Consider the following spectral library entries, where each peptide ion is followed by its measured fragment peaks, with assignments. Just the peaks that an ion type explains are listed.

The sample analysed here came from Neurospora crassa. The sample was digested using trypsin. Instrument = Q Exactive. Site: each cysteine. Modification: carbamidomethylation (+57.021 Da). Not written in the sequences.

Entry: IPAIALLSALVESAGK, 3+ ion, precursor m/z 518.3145
129.103 (0.39) = y1-H2O+, 141.102 (0.10) = PA-CO internal, 147.113 (0.22) = y1+, 157.134 (0.18) = AI-CO internal, 169.097 (0.33) = PA internal, 185.129 (0.18) = AI internal, 185.165 (0.24) = LV-CO internal, 186.124 (0.21) = y2-H2O+, 201.124 (0.10) = LS internal, 204.135 (0.56) = y2+
211.145 (0.10) = b2+, 213.161 (0.11) = LV internal, 229.119 (0.15) = VE internal, 272.161 (0.09) = LSA internal, 275.172 (0.30) = y3+, 282.182 (0.49) = b3+, 298.213 (0.11) = IAL internal, 353.219 (0.71) = PAIA internal, 362.204 (0.71) = y4+, 395.266 (0.11) = b4+
466.303 (1.00) = b5+, 473.238 (0.25) = y5-H2O+, 491.247 (0.71) = y5+, 535.322 (0.13) = y11-H2O++, 551.396 (0.19) = a6+, 579.388 (0.74) = b6+, 590.316 (0.94) = y6+, 703.399 (0.36) = y7+, 761.493 (0.19) = b8-H2O+, 774.432 (0.13) = y8+
861.469 (0.16) = y9+
Confidence: 99%

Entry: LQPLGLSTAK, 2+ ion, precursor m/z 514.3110
101.072 (0.19) = imm(Q), 129.103 (1.00) = y1-H2O+, 130.087 (0.22) = y1-NH3+, 147.113 (0.38) = y1+, 218.150 (0.16) = y2+, 225.124 (0.28) = b2-NH3+, 242.150 (0.41) = b2+, 268.165 (0.30) = PLG internal, 319.197 (0.14) = y3+, 393.739 (0.14) = y8++
406.230 (0.22) = y4+, 576.336 (0.44) = y6+, 689.417 (0.18) = y7+, 786.473 (0.66) = y8+
Confidence: 99%